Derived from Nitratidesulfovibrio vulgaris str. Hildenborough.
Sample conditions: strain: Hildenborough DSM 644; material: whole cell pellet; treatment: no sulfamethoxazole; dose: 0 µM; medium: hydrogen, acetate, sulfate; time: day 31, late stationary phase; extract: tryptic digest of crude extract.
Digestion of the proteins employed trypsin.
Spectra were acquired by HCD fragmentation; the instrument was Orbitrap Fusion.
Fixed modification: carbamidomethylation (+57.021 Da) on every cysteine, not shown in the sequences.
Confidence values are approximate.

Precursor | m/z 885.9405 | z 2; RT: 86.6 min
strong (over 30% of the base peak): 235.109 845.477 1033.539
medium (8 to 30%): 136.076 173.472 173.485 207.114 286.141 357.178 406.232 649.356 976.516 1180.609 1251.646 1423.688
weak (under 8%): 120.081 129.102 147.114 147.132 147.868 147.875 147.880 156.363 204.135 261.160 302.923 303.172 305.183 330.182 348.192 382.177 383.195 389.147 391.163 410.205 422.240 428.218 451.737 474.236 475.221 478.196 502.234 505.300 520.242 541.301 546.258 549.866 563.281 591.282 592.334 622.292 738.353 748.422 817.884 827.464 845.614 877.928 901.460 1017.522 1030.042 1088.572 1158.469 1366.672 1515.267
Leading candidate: YALGDAFGMPVGSVTTGK (confidence 0.99)
PTMs: none
Molecular formula: C79H123N19O25S
Error: +0.4 ppm
Matched intensity: 81%
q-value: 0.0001
Source protein: Periplasmic [Fe] hydrogenase large subunit (hydA, P07598)
Residues: 112-129
Order taken from the database: Y1-A2
Fragment assignments: 120.081: imm. F; 129.102: y(1)-H2O; 136.076: imm. Y; 147.114: y(1); 204.135: y(2); 207.114: a(2); 235.109: b(2); 286.141: LGD internal; 305.183: y(3); 330.182: b(3)-H2O; 348.192: b(3); 357.178: ALGD internal; 391.163: GDAF internal; 406.232: y(4); 502.234: b(5)-H2O; 505.300: y(5); 520.242: b(5); 541.301: PVGSVT internal; 563.281: a(6); 591.282: b(6); 592.334: y(6); 649.356: y(7); 738.353: b(7); 748.422: y(8); 827.464: y(9)-H2O; 845.477: y(9); 976.516: y(10); 1033.539: y(11); 1180.609: y(12); 1251.646: y(13); 1366.672: y(14); 1423.688: y(15)